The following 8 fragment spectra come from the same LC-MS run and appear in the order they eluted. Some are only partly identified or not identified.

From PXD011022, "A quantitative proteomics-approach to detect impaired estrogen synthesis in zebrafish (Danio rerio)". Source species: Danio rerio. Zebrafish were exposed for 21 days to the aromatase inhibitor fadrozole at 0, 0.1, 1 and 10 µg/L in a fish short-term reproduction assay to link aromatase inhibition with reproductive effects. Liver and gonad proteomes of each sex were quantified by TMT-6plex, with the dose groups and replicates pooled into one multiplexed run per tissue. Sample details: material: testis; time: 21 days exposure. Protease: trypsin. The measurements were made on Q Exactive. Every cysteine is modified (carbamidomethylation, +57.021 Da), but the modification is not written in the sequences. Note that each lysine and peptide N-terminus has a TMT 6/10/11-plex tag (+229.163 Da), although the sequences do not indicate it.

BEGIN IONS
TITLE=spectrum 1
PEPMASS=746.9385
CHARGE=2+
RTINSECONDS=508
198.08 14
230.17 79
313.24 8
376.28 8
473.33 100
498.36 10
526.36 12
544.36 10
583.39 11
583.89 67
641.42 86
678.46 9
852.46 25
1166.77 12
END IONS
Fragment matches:
376.28,y1 +K
852.46,y5
641.42,b4
230.17,cleaved tag
Potential peptides: {"LQAVAEEFK": "low"}

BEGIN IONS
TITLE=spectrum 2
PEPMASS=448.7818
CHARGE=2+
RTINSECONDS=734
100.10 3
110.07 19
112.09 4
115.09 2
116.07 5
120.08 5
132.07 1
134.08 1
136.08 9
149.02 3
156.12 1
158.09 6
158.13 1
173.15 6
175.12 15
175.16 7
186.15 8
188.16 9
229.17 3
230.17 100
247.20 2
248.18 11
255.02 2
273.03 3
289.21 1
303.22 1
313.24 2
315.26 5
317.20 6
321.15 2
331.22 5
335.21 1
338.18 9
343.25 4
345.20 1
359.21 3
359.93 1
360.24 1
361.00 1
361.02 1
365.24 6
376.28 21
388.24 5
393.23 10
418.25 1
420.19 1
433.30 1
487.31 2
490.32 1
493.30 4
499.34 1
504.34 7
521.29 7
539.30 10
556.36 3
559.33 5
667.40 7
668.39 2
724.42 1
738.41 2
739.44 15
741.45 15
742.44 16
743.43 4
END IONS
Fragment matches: none made
Potential peptides: unknown

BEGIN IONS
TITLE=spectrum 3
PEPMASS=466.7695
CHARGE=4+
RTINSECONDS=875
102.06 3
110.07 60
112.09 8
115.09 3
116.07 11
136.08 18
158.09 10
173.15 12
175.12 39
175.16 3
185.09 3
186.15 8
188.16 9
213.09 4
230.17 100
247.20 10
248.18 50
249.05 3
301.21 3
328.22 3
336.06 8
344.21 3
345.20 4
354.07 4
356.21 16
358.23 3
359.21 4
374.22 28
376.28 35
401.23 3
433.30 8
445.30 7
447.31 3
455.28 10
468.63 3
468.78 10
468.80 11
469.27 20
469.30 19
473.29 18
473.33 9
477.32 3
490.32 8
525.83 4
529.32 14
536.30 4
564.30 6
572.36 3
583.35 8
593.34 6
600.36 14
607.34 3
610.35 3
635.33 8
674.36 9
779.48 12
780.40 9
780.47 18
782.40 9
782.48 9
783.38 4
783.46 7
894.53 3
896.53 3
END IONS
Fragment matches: none made
Potential peptides: not identified

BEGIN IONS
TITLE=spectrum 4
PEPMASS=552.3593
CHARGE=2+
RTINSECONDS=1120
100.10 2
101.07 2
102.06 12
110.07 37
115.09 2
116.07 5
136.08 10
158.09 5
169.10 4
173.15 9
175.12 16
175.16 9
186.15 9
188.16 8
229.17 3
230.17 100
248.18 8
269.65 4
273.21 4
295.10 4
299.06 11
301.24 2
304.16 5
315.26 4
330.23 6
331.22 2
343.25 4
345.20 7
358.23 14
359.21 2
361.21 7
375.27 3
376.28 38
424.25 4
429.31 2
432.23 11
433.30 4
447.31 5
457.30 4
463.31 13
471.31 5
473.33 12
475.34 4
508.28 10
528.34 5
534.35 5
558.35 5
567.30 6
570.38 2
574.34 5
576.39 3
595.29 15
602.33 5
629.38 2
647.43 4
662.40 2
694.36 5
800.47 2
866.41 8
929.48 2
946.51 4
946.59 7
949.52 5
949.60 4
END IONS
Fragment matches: none made
Potential peptides: no peptide assigned

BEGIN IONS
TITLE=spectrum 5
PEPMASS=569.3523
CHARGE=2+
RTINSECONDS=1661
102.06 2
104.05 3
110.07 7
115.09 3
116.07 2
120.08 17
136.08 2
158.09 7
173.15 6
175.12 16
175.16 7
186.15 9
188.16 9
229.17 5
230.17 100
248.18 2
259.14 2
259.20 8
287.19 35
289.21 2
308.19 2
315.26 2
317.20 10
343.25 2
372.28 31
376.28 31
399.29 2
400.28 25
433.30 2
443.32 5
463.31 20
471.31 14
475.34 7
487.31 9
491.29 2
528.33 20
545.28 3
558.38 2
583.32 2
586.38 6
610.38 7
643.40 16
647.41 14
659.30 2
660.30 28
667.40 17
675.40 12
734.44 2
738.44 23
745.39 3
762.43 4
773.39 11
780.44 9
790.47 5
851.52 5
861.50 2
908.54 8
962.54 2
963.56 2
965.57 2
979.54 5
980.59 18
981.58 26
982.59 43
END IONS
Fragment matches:
376.28,y1 +K
463.31,y2 +S
610.38,y3 +F
667.40,y4 +G
738.44,y5 +A
851.52,y6 +I
287.19,b1 +G
400.28,b2 +I
471.31,b3 +A
528.33,b4 +G
675.40,b5 +F
762.43,b6 +S
259.20,a1
372.28,a2
443.32,a3
647.41,a5
734.44,a6
120.08,imm(F)
230.17,cleaved tag
Potential peptides: {"GIAGFSK": "high"}
PTMs: only the fixed ones
Elemental formula: C47[13C]8H90N10[15N]2O13
Calculated mass: 1136.6959 Da
Cleavages seen: 6 of 6
Probable co-eluting peptide: SLGVGFATR, charge 2, m/z 568.83; its peaks: y1 175.12, b3 487.31, b4 586.38, b5 643.40, b6 790.47, b7 861.50

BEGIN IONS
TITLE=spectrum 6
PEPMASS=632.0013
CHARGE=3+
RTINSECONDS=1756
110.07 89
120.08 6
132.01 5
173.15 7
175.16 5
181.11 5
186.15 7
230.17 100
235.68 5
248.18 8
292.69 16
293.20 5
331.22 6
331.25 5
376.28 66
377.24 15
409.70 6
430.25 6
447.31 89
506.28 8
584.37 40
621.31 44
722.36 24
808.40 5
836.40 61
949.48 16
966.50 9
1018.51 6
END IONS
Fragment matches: none made
Potential peptides: unknown

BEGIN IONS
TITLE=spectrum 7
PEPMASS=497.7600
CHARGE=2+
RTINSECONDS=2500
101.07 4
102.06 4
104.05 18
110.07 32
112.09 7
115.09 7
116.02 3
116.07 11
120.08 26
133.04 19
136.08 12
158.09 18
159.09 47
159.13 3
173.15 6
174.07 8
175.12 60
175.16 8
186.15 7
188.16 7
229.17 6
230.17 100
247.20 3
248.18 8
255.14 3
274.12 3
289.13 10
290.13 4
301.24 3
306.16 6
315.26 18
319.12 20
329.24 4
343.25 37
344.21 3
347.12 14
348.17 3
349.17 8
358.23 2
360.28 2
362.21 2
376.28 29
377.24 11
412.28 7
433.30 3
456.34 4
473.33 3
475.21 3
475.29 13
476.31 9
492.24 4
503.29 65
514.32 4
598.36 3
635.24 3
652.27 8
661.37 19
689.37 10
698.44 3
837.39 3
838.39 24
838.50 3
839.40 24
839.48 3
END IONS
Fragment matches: none made
Potential peptides: not identified

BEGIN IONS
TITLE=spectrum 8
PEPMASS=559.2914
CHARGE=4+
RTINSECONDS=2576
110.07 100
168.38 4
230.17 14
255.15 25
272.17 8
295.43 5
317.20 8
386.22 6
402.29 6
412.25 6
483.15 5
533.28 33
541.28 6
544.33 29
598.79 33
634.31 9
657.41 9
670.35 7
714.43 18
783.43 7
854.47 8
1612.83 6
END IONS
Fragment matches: none made
Potential peptides: no reliable match